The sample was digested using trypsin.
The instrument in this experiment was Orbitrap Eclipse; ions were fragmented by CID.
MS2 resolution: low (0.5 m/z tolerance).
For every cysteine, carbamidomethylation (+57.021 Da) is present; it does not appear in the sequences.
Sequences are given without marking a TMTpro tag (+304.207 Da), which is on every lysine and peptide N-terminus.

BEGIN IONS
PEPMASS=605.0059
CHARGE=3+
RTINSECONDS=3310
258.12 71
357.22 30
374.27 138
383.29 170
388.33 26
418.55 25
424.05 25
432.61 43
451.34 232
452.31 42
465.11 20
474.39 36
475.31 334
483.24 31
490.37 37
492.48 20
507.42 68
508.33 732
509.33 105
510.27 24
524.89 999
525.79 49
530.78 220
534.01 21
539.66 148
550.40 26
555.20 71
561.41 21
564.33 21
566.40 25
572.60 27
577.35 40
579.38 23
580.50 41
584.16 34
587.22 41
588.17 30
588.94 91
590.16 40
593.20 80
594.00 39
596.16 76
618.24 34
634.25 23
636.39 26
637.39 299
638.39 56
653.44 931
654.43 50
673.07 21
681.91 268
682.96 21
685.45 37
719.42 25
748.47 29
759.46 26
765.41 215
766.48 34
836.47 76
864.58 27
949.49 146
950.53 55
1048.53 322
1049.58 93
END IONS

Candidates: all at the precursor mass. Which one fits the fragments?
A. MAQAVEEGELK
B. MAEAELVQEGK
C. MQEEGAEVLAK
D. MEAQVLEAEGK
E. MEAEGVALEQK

Candidate B: MAEAELVQEGK.

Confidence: very high
Peak labels: 383.29 = y4++, 451.34 = y1, 452.31 = y1 13C, 475.31 = b6++, 490.37 = y2-H2O, 507.42 = b2, 508.33 = y2, 509.33 = y2 13C, 524.89 = b7++, 588.94 = b8++, 636.39 = b3, 637.39 = y3, 638.39 = y3 13C, 653.44 = b9++, 681.91 = b10++, 765.41 = y4, 766.48 = y4 13C, 836.47 = b5, 864.58 = y5, 949.49 = b6, 950.53 = b6 13C, 1048.53 = b7, 1049.58 = b7 13C